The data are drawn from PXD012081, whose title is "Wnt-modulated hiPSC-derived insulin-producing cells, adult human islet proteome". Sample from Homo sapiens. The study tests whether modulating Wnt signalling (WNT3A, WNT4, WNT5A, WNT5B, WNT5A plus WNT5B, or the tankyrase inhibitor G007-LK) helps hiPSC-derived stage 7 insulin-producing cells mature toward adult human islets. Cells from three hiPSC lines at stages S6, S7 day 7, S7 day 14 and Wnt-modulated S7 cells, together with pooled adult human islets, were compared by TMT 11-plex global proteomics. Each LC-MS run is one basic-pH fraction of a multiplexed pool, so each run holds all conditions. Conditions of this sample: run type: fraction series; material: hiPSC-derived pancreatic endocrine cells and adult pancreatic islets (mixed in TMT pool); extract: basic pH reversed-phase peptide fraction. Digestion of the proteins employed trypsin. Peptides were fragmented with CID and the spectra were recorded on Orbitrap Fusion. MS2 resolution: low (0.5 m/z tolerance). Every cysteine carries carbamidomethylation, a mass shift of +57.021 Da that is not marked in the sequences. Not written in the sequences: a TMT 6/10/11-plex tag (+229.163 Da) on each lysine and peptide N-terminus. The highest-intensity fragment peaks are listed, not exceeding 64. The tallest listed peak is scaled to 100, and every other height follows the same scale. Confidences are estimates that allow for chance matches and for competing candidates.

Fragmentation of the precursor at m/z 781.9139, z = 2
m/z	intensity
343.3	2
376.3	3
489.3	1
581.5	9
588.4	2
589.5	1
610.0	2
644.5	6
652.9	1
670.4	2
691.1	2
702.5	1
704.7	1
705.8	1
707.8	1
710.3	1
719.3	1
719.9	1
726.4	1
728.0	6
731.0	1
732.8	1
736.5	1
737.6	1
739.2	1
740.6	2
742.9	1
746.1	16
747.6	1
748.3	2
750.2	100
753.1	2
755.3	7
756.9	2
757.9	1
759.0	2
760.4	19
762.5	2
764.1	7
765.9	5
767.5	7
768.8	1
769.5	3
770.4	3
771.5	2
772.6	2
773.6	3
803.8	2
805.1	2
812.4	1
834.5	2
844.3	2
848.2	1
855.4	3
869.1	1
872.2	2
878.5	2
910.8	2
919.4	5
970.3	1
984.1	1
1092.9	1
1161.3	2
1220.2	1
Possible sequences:
* LWDEVM[Oxidation]QAVAR	good, 90%
Calculated monoisotopic mass: 1561.8126 Da
Precursor error: +0.4 ppm
Share of listed intensity explained: 7%
Bonds covered: 1 of 10
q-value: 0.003
Source protein: TRPM8 channel-associated factor 1 (TCAF1, Q9Y4C2)
Organism: Homo sapiens
Peak annotations: b3 (644.5); b4-H2O (755.3); y8 (919.4)